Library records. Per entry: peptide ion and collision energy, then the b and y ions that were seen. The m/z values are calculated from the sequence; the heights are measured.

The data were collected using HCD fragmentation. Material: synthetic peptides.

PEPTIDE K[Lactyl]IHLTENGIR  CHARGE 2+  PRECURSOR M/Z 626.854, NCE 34
{175.12, 557} (y1)
{288.20, 39} (y2)
{314.21, 109} (b2)
{345.22, 37} (y3)
{451.27, 424} (b3)
{459.27, 195} (y4)
{470.25, 1000} (y8^2)
{526.80, 64} (y9^2)
{564.35, 45} (b4)
{588.31, 119} (y5)
{689.36, 853} (y6)
{794.44, 34} (b6)
{802.44, 841} (y7)
{939.50, 905} (y8)
{965.51, 60} (b8)
{1052.58, 70} (y9)

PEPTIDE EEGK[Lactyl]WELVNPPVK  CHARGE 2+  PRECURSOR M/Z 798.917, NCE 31
{147.11, 489} (y1)
{246.18, 11} (y2)
{259.09, 118} (b2)
{327.20, 57} (y6^2)
{343.23, 87} (y3)
{416.18, 9} (b6^2)
{440.29, 1000} (y4)
{448.27, 56} (y8^2)
{516.23, 208} (b4)
{541.31, 83} (y9^2)
{554.33, 403} (y5)
{641.36, 50} (y10^2)
{676.33, 17} (b11^2)
{702.31, 106} (b5)
{734.40, 19} (y12^2)
{766.48, 428} (y7)
{895.52, 445} (y8)
{944.44, 100} (b7)
{1081.60, 822} (y9)
{1338.74, 14} (y11)

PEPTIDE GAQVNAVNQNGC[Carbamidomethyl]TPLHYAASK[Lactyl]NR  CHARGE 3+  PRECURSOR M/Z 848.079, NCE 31
{129.07, 417} (b2)
{175.12, 312} (y1)
{257.12, 1000} (b3)
{289.16, 19} (y2)
{356.19, 151} (b4)
{470.24, 12} (b5)
{489.28, 56} (y3)
{509.76, 47} (y8^2)
{541.27, 142} (b6)
{576.31, 100} (y4)
{614.83, 130} (y10^2)
{640.34, 98} (b7)
{647.35, 130} (y5)
{665.35, 117} (y11^2)
{718.38, 312} (y6)
{773.88, 79} (y13^2)
{881.45, 312} (y7)
{882.44, 214} (b9)
{894.93, 14} (y15^2)
{912.93, 62} (b17^2)
{1018.51, 244} (y8)
{1131.59, 26} (y9)
{1228.64, 293} (y10)
{1329.69, 50} (y11)
{1524.72, 33} (b15)
{1546.74, 12} (y13)

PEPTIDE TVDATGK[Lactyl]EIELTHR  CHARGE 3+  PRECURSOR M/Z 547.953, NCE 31
{175.12, 1000} (y1)
{201.12, 670} (b2)
{328.18, 127} (y5^2)
{387.19, 234} (b4)
{413.23, 141} (y3)
{488.24, 28} (b5)
{526.31, 141} (y4)
{545.26, 47} (b6)
{577.81, 191} (y9^2)
{615.32, 35} (b11^2)
{628.34, 206} (y10^2)
{655.35, 445} (y5)
{721.37, 146} (y12^2)
{768.44, 255} (y6)
{897.48, 313} (y7)
{1097.59, 62} (y8)
{1154.62, 25} (y9)

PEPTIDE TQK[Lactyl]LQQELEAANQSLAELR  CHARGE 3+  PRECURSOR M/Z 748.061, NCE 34
{175.12, 817} (y1)
{230.11, 228} (b2)
{272.16, 91} (b4^2)
{288.20, 415} (y2)
{336.19, 87} (b5^2)
{344.70, 70} (y6^2)
{400.22, 200} (b6^2)
{417.25, 237} (y3)
{430.23, 697} (b3)
{464.74, 354} (b7^2)
{488.28, 377} (y4)
{521.28, 66} (b8^2)
{543.31, 281} (b4)
{601.37, 323} (y5)
{671.37, 291} (b5)
{688.40, 1000} (y6)
{799.43, 356} (b6)
{816.46, 406} (y7)
{913.47, 162} (b16^2)
{928.47, 581} (b7)
{930.50, 813} (y8)
{1001.54, 660} (y9)
{1041.56, 125} (b8)
{1072.57, 447} (y10)
{1201.62, 418} (y11)
{1314.70, 154} (y12)

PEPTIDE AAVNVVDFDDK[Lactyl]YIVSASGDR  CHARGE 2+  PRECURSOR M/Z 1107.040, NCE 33
{143.08, 254} (b2)
{175.12, 1000} (y1)
{242.15, 438} (b3)
{356.19, 889} (b4)
{434.20, 308} (y4)
{455.26, 655} (b5)
{505.24, 237} (y5)
{592.27, 922} (y6)
{691.34, 602} (y7)
{804.42, 383} (y8)
{967.48, 392} (y9)
{1167.60, 625} (y10)
{1282.63, 452} (y11)
{1397.65, 373} (y12)
{1544.72, 628} (y13)
{1659.75, 790} (y14)
{1758.82, 660} (y15)

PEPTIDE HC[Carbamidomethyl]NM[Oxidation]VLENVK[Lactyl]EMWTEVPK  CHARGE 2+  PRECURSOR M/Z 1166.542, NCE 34
{147.11, 307} (y1)
{244.17, 1000} (y2)
{343.23, 112} (y3)
{573.32, 98} (y5)

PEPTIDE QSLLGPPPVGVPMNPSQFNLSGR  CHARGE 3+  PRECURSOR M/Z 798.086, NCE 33
{175.12, 245} (y1)
{216.10, 55} (b2)
{232.14, 80} (y2)
{319.17, 89} (y3)
{329.18, 159} (b3)
{432.26, 63} (y4)
{442.27, 53} (b4)
{499.29, 70} (b5)
{503.26, 156} (y9^2)
{546.30, 104} (y5)
{596.34, 63} (b6)
{674.33, 177} (y12^2)
{693.37, 135} (y6)
{821.43, 106} (y7)
{889.51, 45} (b9)
{898.96, 49} (y17^2)
{908.46, 188} (y8)
{946.54, 135} (b10)
{1005.51, 1000} (y9)
{1045.60, 173} (b11)
{1119.55, 366} (y10)
{1250.59, 99} (y11)
{1347.65, 686} (y12)

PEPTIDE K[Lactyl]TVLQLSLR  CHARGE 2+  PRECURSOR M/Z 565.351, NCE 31
{175.12, 288} (y1)
{288.20, 162} (y2)
{302.17, 432} (b2)
{375.24, 288} (y3)
{401.24, 397} (b3)
{421.75, 12} (b7^2)
{465.29, 2} (y8^2)
{488.32, 433} (y4)
{514.32, 50} (b4)
{616.38, 557} (y5)
{642.38, 25} (b5)
{729.46, 835} (y6)
{828.53, 1000} (y7)
{842.50, 3} (b7)
{929.58, 558} (y8)